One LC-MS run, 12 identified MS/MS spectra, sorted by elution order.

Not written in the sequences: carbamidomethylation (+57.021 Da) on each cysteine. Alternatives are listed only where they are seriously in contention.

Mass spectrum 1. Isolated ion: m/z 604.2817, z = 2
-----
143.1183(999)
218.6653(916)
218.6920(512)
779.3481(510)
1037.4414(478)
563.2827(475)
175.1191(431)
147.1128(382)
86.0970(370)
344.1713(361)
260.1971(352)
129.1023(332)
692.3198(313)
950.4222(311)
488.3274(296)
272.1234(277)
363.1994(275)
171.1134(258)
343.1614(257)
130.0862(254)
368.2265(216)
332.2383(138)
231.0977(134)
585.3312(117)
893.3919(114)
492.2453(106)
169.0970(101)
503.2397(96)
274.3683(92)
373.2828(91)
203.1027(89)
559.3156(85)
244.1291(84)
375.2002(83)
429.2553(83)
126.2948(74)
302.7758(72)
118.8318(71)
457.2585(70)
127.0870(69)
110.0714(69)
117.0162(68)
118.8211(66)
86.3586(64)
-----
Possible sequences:
* GLSGNSEAETSR [0.99]
Calculated monoisotopic mass: 1206.5477 Da
Cleavages seen: 9 of 11
Source protein: Adaptor protein complex 2, mu subunit, isoform A (AP-2mu, O62530)
Residues the ladder does not order: G1-L2, T10-S11
Labelled peaks:
175.12 y1
363.20 y3
492.25 y4
563.28 y5
692.32 y6
779.35 y7
893.39 y8
950.42 y9
1037.44 y10
171.11 b2
143.12 a2
203.10 ET-28 internal
231.10 ET internal
86.10 imm. L/I

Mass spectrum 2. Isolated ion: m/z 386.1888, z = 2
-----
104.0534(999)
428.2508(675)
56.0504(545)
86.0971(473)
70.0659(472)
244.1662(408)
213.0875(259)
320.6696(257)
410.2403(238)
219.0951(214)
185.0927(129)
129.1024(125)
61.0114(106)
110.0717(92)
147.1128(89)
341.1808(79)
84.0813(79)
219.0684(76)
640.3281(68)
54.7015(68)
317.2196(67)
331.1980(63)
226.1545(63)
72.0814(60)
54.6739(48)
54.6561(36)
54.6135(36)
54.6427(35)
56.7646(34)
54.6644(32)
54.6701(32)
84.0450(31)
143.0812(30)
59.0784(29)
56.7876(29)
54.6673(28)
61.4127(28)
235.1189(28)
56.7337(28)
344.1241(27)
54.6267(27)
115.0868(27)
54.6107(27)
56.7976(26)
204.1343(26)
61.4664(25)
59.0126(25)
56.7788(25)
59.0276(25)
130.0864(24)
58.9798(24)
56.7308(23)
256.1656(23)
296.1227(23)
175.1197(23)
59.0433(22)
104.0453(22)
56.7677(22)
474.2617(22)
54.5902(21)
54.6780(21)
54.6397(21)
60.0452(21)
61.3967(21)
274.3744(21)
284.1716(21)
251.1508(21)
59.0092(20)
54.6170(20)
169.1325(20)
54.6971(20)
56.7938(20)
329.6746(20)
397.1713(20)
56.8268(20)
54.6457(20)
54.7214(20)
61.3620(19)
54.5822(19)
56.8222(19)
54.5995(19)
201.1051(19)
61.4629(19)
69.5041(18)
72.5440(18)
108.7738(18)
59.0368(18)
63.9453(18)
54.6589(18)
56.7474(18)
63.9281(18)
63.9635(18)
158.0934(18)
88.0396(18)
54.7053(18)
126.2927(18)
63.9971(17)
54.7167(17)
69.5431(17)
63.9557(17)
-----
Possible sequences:
* MPDPSPK [0.98]
Calculated monoisotopic mass: 770.3633 Da
Cleavages seen: 5 of 6
Source protein: Stretchin-Mlck, isoform R (Strn-Mlck, A1ZA73)
Residues the ladder does not order: P2-D3
Labelled peaks:
147.11 y1
244.17 y2
331.20 y3
428.25 y4
640.33 y6
320.67 y6(2+)
344.12 b3
129.10 y1-18
130.09 y1-17
226.15 y2-18
410.24 y4-18
201.11 a2
185.09 PS internal
213.09 PD internal
397.17 PDPS internal
60.05 imm. S
70.07 imm. P
84.08 imm. K-17
88.04 imm. D
104.05 imm. M

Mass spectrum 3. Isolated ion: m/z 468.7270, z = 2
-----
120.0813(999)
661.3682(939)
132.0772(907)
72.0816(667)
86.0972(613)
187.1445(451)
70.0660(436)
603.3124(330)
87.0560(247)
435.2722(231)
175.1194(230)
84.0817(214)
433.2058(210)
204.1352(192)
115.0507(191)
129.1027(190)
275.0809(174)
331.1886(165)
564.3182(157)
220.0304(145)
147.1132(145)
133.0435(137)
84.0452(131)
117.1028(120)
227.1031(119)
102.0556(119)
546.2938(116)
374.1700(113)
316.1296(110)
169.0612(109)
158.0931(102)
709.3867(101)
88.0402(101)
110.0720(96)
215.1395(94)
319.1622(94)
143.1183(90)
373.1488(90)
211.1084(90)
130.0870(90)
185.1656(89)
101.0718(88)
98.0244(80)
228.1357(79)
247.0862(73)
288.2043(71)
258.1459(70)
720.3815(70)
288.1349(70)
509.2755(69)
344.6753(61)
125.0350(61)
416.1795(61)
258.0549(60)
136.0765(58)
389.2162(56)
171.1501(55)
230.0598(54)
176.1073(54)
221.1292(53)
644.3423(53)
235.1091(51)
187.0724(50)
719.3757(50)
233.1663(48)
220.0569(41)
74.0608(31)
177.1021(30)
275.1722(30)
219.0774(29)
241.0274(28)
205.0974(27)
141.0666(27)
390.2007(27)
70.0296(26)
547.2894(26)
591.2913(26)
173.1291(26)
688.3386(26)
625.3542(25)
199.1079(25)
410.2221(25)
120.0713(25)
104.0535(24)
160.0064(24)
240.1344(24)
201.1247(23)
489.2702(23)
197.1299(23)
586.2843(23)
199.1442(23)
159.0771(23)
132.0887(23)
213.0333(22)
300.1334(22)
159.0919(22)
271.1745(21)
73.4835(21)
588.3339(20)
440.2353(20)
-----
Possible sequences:
* EGFGLNDGK [0.99]
Calculated monoisotopic mass: 935.4349 Da
Cleavages seen: 7 of 8
Residues the ladder does not order: E1-G2
Labelled peaks:
147.11 y1
204.14 y2
319.16 y3
433.21 y4
546.29 y5
603.31 y6
187.07 b2
129.10 y1-18
130.09 y1-17
416.18 y4-17
586.28 y6-17
169.06 b2-18
316.13 b3-18
373.15 b4-18
102.06 a1
159.08 a2
84.05 imm. E-18
84.08 imm. K-17
86.10 imm. L/I
87.06 imm. N
88.04 imm. D
120.08 imm. F

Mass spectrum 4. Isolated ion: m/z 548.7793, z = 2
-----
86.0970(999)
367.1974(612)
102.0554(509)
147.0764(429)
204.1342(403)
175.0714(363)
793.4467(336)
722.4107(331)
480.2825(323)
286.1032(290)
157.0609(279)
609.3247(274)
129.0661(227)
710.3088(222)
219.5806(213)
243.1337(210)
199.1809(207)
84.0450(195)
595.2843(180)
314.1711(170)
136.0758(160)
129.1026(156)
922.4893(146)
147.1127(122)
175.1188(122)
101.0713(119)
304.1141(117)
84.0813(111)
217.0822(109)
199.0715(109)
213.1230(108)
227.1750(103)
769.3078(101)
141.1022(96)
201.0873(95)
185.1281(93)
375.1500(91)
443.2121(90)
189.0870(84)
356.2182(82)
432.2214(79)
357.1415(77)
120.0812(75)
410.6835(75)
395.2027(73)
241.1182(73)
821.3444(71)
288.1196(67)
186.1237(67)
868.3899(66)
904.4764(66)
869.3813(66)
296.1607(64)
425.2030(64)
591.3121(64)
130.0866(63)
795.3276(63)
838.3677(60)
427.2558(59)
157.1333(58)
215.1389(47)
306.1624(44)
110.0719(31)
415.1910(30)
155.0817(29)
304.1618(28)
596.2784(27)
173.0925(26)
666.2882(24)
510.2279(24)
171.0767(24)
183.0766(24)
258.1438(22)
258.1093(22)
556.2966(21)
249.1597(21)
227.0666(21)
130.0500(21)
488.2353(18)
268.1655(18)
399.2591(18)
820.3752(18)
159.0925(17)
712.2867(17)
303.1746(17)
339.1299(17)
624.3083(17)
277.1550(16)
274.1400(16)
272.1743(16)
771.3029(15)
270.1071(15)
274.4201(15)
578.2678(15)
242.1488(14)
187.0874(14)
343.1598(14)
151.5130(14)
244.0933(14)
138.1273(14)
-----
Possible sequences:
* SSEALEIYGK [0.99]
Calculated monoisotopic mass: 1095.5448 Da
Cleavages seen: 8 of 9
Source protein: Leucine-rich PPR motif-containing protein, mitochondrial (bsf, Q9VJ86)
Residues the ladder does not order: none
Labelled peaks:
147.11 y1
204.13 y2
367.20 y3
480.28 y4
609.32 y5
722.41 y6
793.45 y7
922.49 y8
175.07 b2
304.11 b3
375.15 b4
488.24 b5
129.10 y1-18
130.09 y1-17
186.12 y2-18
591.31 y5-18
296.16 y5-18(2+)
904.48 y8-18
157.06 b2-18
286.10 b3-18
357.14 b4-18
147.08 a2
157.13 AL-28 internal
173.09 EA-28 internal
183.08 EA-18 internal
185.13 AL internal
189.09 SE-28 internal
199.07 SE-18 internal
201.09 EA internal
215.14 LE-28 internal
217.08 SE internal
243.13 LE internal
249.16 IY-28 internal
270.11 SEA-18 internal
277.16 IY internal
288.12 SEA internal
314.17 EAL internal
356.22 LEI internal
427.26 ALEI internal
443.21 EALE internal
84.05 imm. E-18
84.08 imm. K-17
86.10 imm. L/I
102.06 imm. E
136.08 imm. Y

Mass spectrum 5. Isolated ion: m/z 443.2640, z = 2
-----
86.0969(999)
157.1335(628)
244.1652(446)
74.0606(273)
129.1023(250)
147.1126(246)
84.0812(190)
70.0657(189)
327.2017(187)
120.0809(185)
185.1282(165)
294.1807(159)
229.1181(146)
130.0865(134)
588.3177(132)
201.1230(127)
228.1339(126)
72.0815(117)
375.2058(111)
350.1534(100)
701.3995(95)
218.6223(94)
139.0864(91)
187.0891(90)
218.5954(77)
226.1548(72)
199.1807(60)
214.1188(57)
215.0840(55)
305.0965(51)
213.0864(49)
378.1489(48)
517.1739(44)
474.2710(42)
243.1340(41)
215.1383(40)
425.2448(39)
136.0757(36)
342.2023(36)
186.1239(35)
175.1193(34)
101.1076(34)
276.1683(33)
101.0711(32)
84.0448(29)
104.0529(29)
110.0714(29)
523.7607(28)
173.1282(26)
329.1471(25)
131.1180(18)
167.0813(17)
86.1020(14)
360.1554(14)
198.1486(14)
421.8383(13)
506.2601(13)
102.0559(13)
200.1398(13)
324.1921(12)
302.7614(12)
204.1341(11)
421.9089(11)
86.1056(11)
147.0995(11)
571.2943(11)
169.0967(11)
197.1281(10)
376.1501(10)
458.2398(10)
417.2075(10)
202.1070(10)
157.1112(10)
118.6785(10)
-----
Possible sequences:
* ALINVMPK [0.99]
Calculated monoisotopic mass: 884.5154 Da
Cleavages seen: 6 of 7
Source protein: Evolutionarily conserved signaling intermediate in Toll pathway, mitochondrial (ECSIT, Q9U6M0)
Residues the ladder does not order: A1-L2
Labelled peaks:
147.11 y1
244.17 y2
375.21 y3
474.27 y4
588.32 y5
701.40 y6
185.13 b2
129.10 y1-18
130.09 y1-17
226.15 y2-18
571.29 y5-17
157.13 a2
186.12 NV-28 internal
200.14 IN-28 internal
214.12 NV internal
228.13 IN internal
327.20 INV internal
458.24 INVM internal
70.07 imm. P
72.08 imm. V
84.08 imm. K-17
86.10 imm. L/I
101.11 imm. K
104.05 imm. M

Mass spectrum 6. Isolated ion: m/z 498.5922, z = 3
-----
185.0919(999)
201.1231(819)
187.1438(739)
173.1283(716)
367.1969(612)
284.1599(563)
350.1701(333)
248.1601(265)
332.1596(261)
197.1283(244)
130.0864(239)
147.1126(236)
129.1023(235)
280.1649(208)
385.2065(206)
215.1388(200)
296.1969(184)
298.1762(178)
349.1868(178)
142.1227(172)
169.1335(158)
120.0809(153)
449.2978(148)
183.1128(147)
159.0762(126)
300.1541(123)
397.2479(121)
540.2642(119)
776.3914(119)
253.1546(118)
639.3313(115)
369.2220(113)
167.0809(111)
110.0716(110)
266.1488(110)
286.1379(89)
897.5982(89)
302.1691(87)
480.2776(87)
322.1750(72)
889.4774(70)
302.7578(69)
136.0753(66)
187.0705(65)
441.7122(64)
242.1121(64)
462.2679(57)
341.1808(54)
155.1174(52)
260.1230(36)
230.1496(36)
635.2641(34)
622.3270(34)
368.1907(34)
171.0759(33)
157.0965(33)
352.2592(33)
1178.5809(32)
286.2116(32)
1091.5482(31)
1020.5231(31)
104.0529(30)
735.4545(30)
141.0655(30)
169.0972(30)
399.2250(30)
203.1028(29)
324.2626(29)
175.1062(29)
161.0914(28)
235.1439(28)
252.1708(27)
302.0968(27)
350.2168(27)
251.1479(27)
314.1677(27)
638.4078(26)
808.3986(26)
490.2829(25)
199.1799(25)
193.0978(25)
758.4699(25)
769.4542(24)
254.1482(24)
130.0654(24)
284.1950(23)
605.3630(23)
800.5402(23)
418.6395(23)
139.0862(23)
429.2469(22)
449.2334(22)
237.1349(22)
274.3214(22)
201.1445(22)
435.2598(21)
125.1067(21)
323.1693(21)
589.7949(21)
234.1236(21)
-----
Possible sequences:
* ITTSAMLHVYETK [0.99]
Calculated monoisotopic mass: 1492.7596 Da
Cleavages seen: 10 of 12
Source protein: Stretchin-Mlck, isoform R (Strn-Mlck, A1ZA73)
Residues the ladder does not order: I1-T2, Y10-E11
Labelled peaks:
147.11 y1
248.16 y2
540.26 y4
639.33 y5
776.39 y6
889.48 y7
1020.52 y8
1091.55 y9
1178.58 y10
589.79 y10(2+)
215.14 b2
129.10 y1-18
130.09 y1-17
230.15 y2-18
197.13 b2-18
298.18 b3-18
385.21 b4-18
187.14 a2
242.11 TSA-18 internal
260.12 TSA internal
350.22 LHV internal
104.05 imm. M
110.07 imm. H
136.08 imm. Y

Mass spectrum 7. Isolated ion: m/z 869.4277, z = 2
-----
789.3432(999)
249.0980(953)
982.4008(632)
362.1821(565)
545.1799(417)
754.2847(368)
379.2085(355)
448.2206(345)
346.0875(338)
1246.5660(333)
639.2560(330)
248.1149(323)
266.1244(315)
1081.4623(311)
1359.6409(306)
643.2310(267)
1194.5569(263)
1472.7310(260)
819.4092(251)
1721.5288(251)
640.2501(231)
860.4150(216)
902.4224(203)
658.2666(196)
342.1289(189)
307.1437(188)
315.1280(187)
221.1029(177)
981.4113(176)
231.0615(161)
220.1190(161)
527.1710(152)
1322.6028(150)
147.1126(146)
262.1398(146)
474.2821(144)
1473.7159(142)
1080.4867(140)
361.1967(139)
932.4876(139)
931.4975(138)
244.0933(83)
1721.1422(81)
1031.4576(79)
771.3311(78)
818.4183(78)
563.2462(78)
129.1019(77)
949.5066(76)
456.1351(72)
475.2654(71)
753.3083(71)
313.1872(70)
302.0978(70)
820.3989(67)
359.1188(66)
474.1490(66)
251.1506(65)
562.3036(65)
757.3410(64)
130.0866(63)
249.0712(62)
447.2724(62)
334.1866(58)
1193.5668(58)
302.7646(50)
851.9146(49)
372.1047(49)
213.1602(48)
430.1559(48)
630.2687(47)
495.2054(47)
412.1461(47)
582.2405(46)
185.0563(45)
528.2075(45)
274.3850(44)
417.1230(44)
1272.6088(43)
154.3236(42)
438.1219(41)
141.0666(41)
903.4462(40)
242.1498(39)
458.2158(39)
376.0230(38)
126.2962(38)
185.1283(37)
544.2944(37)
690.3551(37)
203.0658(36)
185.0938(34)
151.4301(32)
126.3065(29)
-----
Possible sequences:
* QHLLSQELPEDWDK [0.99]
Calculated monoisotopic mass: 1736.8370 Da
Cleavages seen: 10 of 13
Source protein: Protein disulfide-isomerase (Pdi, P54399)
Residues the ladder does not order: Q1-H2, S5-Q6, P9-E10
Labelled peaks:
147.11 y1
262.14 y2
448.22 y3
563.25 y4
789.34 y6
902.42 y7
1031.46 y8
1246.57 y10
1359.64 y11
1472.73 y12
266.12 b2
379.21 b3
949.51 b8
475.27 b8(2+)
129.10 y1-18
130.09 y1-17
771.33 y6-18
248.11 b2-18
249.10 b2-17
361.20 b3-18
362.18 b3-17
474.28 b4-18
562.30 b5-17
690.36 b6-17
818.42 b7-18
819.41 b7-17
931.50 b8-18
932.49 b8-17
1272.61 b11-18
860.42 prec-18(2+)
251.15 HL internal
342.13 PED internal
528.21 PEDW internal
643.23 PEDWD internal

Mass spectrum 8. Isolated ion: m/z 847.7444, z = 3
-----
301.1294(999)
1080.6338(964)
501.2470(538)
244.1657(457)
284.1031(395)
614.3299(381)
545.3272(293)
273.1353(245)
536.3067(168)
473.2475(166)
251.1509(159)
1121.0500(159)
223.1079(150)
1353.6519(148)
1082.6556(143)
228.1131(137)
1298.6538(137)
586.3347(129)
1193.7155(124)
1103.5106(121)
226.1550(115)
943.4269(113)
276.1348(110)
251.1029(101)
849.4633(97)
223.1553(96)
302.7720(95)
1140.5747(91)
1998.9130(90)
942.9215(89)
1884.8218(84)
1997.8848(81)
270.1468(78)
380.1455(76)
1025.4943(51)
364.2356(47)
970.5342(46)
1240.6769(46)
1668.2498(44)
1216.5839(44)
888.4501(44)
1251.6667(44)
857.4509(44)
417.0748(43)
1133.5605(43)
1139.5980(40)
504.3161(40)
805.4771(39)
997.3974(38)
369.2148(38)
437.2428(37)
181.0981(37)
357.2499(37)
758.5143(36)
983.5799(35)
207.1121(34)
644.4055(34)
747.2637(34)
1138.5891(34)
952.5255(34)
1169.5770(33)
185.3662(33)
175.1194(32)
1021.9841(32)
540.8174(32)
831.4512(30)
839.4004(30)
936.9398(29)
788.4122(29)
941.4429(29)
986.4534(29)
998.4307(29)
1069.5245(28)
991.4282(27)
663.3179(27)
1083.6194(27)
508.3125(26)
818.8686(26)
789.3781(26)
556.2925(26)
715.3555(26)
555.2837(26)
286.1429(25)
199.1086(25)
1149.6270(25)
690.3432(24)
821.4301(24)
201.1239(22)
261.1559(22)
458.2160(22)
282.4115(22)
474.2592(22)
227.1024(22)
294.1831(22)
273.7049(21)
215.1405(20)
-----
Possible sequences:
* YHPTAVGEYAVHILCDNEDIPK [0.90]
Calculated monoisotopic mass: 2540.2006 Da
Cleavages seen: 9 of 21
Source protein: Filamin-A (cher, Q9VEN1)
Residues the ladder does not order: Y1-H2, P3-T4, A5-V6, G7-V11, L14-D16, N17-D19, P21-K22
Labelled peaks:
244.17 y2
357.25 y3
715.36 y6
1103.51 y9
1216.58 y10
1353.65 y11
936.94 y16(2+)
1021.98 y18(2+)
1121.05 y20(2+)
301.13 b2
663.32 b12(2+)
226.16 y2-18
273.14 a2
270.15 PTA internal
364.24 HIL internal
369.21 PTAV internal
Probable co-eluting peptide: SYLHLPPEIVPSTLK [z=2] - b2 251.10, b4 501.25, y5 545.33, b5 614.33, y9 983.58, y10 1080.63, b10 1149.63, y11 1193.72

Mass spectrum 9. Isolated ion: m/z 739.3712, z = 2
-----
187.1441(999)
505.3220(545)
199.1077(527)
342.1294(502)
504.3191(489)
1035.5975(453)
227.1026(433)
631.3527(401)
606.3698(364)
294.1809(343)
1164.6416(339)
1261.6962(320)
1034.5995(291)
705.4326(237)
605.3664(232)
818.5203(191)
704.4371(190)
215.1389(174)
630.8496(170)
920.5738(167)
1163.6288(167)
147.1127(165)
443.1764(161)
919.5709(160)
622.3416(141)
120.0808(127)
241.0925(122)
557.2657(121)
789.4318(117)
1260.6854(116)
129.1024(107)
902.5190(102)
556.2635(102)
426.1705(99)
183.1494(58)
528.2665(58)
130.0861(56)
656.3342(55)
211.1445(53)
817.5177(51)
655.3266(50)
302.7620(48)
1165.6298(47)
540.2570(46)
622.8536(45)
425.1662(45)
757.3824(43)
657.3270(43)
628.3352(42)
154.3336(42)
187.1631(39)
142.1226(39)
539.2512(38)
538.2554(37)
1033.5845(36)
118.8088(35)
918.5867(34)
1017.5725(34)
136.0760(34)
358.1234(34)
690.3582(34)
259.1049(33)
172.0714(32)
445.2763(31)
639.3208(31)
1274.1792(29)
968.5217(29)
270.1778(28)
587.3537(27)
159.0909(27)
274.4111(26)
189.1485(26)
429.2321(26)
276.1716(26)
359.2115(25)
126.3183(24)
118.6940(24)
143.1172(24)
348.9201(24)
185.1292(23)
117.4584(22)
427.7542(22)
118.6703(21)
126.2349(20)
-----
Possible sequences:
* NGSMWIVNMGQLK [0.90]
Calculated monoisotopic mass: 1476.7217 Da
Cleavages seen: 7 of 12
Source protein: Fat body protein 2 (Fbp2, J7K8W3)
Residues the ladder does not order: N1-G2, M4-W5, N8-M9, G10-L12
Labelled peaks:
147.11 y1
445.28 y4
690.36 y6
789.43 y7
902.52 y8
172.07 b2
259.10 b3
129.10 y1-18
130.09 y1-17
241.09 b3-18
159.09 imm. W

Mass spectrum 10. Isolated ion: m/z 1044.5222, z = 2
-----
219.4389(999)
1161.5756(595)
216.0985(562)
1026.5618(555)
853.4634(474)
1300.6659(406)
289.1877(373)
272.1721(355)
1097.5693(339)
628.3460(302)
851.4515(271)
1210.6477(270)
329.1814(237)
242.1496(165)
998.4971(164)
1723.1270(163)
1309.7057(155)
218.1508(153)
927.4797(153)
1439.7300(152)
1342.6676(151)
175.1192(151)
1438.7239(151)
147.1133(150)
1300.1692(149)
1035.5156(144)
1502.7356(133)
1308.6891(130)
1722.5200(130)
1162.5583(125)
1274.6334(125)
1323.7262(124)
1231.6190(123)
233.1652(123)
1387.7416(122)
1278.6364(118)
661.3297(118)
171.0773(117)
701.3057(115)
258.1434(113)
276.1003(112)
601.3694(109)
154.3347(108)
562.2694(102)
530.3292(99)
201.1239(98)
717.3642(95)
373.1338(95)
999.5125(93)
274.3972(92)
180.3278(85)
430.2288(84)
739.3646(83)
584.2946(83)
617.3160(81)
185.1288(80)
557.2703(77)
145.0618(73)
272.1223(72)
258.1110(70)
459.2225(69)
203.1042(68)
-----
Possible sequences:
* SGALQEDLLYM[Oxidation]SYAQIAAK [0.99]
Calculated monoisotopic mass: 2087.0245 Da
Cleavages seen: 14 of 18
Residues the ladder does not order: S1-G2, Q5-E6, S12-Y13, Q15-I16
Labelled peaks:
147.11 y1
218.15 y2
289.19 y3
530.33 y5
601.37 y6
851.45 y8
998.50 y9
1161.58 y10
1274.63 y11
1387.74 y12
1502.74 y13
145.06 b2
216.10 b3
329.18 b4
701.31 b7
927.48 b9
201.12 y2-17
1097.57 y10-64
1210.65 y11-64
1323.73 y12-64
1035.52 prec-18(2+)
242.15 GAL internal
373.13 QED internal

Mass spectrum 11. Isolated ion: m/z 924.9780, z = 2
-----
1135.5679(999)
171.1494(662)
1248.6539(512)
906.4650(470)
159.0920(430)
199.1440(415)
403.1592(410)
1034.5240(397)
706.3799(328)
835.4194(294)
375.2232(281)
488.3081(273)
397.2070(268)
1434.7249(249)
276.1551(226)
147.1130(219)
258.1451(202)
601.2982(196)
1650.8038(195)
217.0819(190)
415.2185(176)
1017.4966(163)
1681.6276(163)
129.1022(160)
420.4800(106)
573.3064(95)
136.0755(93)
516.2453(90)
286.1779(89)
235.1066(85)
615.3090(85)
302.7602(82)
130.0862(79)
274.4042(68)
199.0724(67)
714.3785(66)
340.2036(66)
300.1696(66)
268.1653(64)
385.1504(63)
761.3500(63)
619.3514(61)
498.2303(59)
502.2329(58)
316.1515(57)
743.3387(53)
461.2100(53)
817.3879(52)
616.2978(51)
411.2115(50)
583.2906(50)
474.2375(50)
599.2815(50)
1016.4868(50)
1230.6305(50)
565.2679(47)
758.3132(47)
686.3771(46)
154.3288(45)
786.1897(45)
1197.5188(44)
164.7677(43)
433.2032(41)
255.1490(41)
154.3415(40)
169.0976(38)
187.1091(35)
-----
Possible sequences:
* VVSEWLTQAESMLVEK [0.99]
Calculated monoisotopic mass: 1847.9339 Da
Cleavages seen: 14 of 15
Source protein: Muscle-specific protein 300 kDa (Msp300, M9MRD1)
Residues the ladder does not order: none
Labelled peaks:
147.11 y1
276.16 y2
375.22 y3
488.31 y4
619.35 y5
706.38 y6
835.42 y7
906.47 y8
1034.52 y9
1135.57 y10
1248.65 y11
1434.72 y12
1650.80 y14
199.14 b2
286.18 b3
415.22 b4
601.30 b5
714.38 b6
129.10 y1-18
130.09 y1-17
258.15 y2-18
1017.50 y9-17
1230.63 y11-18
817.39 y14-17(2+)
268.17 b3-18
397.21 b4-18
583.29 b5-18
171.15 a2
573.31 a5
169.10 VS-18 internal
187.11 VS internal
199.07 SE-18 internal
217.08 SE internal
300.17 WL internal
316.15 VSE internal
385.15 SEW-18 internal
403.16 SEW internal
461.21 ESML internal
502.23 VSEW internal
516.25 SEWL internal
159.09 imm. W

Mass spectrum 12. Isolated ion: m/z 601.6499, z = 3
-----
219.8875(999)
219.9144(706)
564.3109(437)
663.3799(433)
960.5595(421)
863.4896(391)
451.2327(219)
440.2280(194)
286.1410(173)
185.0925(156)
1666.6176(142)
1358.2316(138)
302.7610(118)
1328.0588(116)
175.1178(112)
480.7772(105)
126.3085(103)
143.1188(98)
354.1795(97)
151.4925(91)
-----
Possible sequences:
* EWGIDEIPSIVLFER [0.90]
Calculated monoisotopic mass: 1801.9251 Da
Cleavages seen: 6 of 14
Source protein: Hulk, isoform F (hlk, E1JGY6)
Residues the ladder does not order: E1-I7, S9-I10, F13-E14
Labelled peaks:
175.12 y1
451.23 y3
564.31 y4
663.38 y5
863.49 y7
960.56 y8
480.78 y8(2+)
185.09 PS internal
286.14 GID internal

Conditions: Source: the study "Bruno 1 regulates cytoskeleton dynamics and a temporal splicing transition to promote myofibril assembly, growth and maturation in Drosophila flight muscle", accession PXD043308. Material from Drosophila melanogaster was analysed. The protease here was trypsin. The instrument was Q Exactive HF, and the fragmentation method was HCD.